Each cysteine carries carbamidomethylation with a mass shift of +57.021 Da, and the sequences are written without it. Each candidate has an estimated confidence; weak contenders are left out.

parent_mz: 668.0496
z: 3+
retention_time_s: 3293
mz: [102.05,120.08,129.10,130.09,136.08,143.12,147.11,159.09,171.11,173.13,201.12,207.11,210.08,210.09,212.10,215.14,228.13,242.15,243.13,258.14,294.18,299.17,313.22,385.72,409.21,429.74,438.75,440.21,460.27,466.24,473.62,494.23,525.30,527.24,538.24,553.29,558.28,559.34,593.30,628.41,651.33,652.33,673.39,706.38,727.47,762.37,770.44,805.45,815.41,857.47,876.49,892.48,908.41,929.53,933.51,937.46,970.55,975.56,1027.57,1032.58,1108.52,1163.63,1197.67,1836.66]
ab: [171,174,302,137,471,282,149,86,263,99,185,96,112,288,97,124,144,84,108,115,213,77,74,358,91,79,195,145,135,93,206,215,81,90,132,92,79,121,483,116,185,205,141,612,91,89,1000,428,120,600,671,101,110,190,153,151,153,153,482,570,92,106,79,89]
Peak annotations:
immonium E: 102.05
y1-H2O: 129.10
y1-NH3: 130.09
a2: 143.12
y1: 147.11
b2: 171.11
y2-NH3: 201.12
internal-PN: 212.10
internal-EL-CO: 215.14
internal-AVG: 228.13
b3: 242.15
internal-EL: 243.13
internal-GLS: 258.14
y3-H2O: 313.22
y7^2: 385.72
b9-H2O^2: 429.74
b9^2: 438.75
internal-PNVE: 440.21
y4: 460.27
a5: 466.24
b5: 494.23
internal-PNVEL: 553.29
y5: 559.34
b6: 593.30
y6: 673.39
b7: 706.38
y7: 770.44
b8: 805.45
y8: 857.47
b9: 876.49
y9: 970.55
b10: 975.56
y10: 1027.57
b11: 1032.58
y12: 1197.67
Best hit: VAADHVIVAVGLSPNVELAK
Estimated confidence: confident, 99%
Modifications: none | Molecular formula: C90H152N24O27 | Precursor error: +0.5 ppm | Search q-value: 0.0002 | Protein: Apoptosis-inducing factor 1, mitochondrial-like (LOC116299883, A0A6P8I7A9) | Location: 405-424 | Neutral mass: 2001.127 Da | Residues the ladder does not order: V1-A2, D4-H5, E17-A19

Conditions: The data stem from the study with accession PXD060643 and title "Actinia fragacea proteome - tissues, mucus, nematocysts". The origin of the sample is Actinia fragacea. The sample: extract: SDT buffer protein extract, trypsin digest. Proteins were digested with trypsin. Measured on Q Exactive HF.